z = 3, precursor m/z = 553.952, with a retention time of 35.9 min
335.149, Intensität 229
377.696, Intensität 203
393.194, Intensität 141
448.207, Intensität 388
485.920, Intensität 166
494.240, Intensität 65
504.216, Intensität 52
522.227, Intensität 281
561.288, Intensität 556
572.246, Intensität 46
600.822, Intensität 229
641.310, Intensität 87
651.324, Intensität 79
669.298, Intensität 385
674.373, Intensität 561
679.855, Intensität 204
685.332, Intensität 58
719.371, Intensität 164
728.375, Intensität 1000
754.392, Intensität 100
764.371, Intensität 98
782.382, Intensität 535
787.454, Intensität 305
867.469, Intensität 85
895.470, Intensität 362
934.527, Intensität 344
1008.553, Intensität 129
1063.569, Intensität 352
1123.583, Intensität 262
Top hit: GFPGTHEFLLLDEGK
Reliability: near certain, 99%
Modifications: none
Precursor neutral mass: 1658.834 Da
Explained peaks: 728.375 y13++ | 674.373 y6 | 561.288 y5 | 448.207 y4 | 669.298 int PGTHEF | 1063.569 y9 | 934.527 y8 | 787.454 y7 | 600.822 y10++ | 679.855 y12++ | 485.920 y13+++ | 719.371 y13-H2O++

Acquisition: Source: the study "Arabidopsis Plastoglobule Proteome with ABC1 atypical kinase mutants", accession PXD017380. The sample was taken from Arabidopsis thaliana. Experimental condition: strain: Col-0; time: 2.5 weeks growth; medium: soil, 16 hour photoperiod. The digesting enzyme was trypsin. Mass spectrometer: Q Exactive.